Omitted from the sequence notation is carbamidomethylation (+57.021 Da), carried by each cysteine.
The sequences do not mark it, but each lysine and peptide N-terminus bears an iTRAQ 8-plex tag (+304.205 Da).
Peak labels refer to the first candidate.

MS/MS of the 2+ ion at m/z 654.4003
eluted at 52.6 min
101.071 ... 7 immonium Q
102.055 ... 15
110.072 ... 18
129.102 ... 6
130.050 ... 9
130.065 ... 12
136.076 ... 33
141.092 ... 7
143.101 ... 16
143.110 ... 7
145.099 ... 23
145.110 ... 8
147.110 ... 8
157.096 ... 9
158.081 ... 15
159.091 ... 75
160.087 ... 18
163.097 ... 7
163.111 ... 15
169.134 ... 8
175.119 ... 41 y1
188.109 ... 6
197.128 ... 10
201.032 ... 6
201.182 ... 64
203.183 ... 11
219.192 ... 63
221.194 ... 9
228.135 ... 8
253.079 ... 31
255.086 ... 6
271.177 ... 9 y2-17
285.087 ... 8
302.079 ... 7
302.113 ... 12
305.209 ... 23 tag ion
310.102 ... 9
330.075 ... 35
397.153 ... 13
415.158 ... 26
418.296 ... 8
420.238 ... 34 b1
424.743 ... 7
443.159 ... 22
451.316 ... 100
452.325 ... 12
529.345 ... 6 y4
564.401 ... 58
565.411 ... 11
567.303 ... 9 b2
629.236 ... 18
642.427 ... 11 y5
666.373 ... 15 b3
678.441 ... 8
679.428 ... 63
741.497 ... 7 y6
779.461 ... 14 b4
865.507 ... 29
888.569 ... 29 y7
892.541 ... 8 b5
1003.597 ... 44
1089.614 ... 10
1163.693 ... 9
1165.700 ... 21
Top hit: DFVLLQLR (90%)
Error: -4.2 ppm; Share of listed intensity explained: 17%; Cleavages seen: 6 of 7; Source protein: Putative laminin A chain (C7M84_011963, A0A423T016); Location: 233-240; Neutral mass: 1306.786 Da

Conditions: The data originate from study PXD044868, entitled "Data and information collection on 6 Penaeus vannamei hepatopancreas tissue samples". Biological source: Penaeus vannamei. Hepatopancreas protein extraction, iTRAQ labelling of pooled subgroups (3 per group), LC-MS/MS on a Q Exactive HF. Recorded for this sample: material: hepatopancreas; treatment: white spot syndrome virus infection; time: 12 h post infection. enzyme=trypsin. Instrument | Q Exactive HF.